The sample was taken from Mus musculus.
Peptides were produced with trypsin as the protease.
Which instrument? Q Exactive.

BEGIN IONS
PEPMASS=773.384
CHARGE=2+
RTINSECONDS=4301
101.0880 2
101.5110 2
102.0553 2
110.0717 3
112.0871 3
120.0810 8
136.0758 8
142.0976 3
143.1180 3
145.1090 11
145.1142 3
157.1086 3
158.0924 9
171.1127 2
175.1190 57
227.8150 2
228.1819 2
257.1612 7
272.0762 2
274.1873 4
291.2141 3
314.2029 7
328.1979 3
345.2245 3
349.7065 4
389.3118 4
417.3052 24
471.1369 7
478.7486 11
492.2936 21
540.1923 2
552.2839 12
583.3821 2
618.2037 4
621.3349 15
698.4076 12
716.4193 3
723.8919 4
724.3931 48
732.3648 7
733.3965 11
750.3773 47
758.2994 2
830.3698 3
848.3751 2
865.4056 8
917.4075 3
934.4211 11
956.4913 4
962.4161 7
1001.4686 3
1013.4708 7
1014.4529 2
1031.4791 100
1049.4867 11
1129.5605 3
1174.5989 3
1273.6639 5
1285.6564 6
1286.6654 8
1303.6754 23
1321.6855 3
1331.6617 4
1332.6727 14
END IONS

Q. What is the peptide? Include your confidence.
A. [iTRAQ4plex]-K[iTRAQ4plex]PS[Phospho]DEEFAVR (very high)

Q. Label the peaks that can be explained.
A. y_9-H3PO4+ 1031.4791, y_1+ 175.1190, precursor-H3PO4++ 724.3931, y_6+ 750.3773, b_1+ 417.3052, y_4+ 492.2936, y_5+ 621.3349, b_7-H3PO4++ 552.2839, b_4-H3PO4+ 698.4076, b_6-H3PO4++ 478.7486, y_8-H3PO4+ 934.4211, cleaved tag 145.1090, y_1-NH3+ 158.0924, y_7+ 865.4056, immonium F 120.0810, y_2-NH3+ 257.1612, y_6-H2O+ 732.3648, b_9-H3PO4+ 1273.6639, a_1+ 389.3118, y_2+ 274.1873, b_6-H3PO4+ 956.4913, y_3+ 345.2245, b_8-H3PO4+ 1174.5989, y_3-NH3+ 328.1979, int. AV-CO 143.1180, immonium R-NH3 112.0871, y_1-H2O+ 157.1086, b_3-H3PO4+ 583.3821, y_7-NH3+ 848.3751, immonium E 102.0553, int. AV 171.1127